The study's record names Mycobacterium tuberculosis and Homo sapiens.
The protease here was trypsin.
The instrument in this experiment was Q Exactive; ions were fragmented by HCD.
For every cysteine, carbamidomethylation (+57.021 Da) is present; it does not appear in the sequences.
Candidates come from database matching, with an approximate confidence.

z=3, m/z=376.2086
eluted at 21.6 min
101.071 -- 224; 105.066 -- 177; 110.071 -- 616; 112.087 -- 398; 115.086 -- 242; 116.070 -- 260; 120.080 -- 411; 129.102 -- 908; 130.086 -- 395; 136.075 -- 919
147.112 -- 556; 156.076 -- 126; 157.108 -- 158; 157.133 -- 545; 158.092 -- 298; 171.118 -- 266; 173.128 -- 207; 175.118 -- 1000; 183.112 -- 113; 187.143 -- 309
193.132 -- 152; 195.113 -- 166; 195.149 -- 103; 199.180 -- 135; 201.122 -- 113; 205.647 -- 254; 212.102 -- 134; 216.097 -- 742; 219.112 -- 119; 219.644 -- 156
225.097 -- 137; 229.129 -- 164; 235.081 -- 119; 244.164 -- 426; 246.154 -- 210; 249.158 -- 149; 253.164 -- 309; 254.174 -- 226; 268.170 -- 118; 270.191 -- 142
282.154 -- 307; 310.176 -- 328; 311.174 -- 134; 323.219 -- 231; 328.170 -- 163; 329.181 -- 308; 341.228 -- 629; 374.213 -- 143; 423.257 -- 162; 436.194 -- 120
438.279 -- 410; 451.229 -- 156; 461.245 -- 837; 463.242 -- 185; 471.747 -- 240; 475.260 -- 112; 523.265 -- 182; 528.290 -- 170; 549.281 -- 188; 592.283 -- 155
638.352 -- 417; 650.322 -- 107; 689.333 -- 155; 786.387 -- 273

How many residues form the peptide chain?
10 residues in total.

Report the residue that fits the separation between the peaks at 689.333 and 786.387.
The gap amounts to 97.054; the matching residue is proline (P) at residue mass 97.053.

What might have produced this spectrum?
ALRPPMSQAR
How sure: 0.99
Next best: none in contention

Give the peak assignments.
175.118 is y1+; 461.245 is y4+; 341.228 is b3+; 157.133 is a2+; 438.279 is b4+; 112.087 is imm R-NH3; 158.092 is y1-NH3+; 786.387 is y7+; 171.118 is b3++; 471.747 is y8++; 323.219 is b3-H2O+; 101.071 is imm Q; 246.154 is y2+; 528.290 is y9++; 229.129 is y2-NH3+; 157.108 is y1-H2O+; 219.644 is b4++; 689.333 is y6+; 592.283 is y5+; 374.213 is y3+; 268.170 is b5++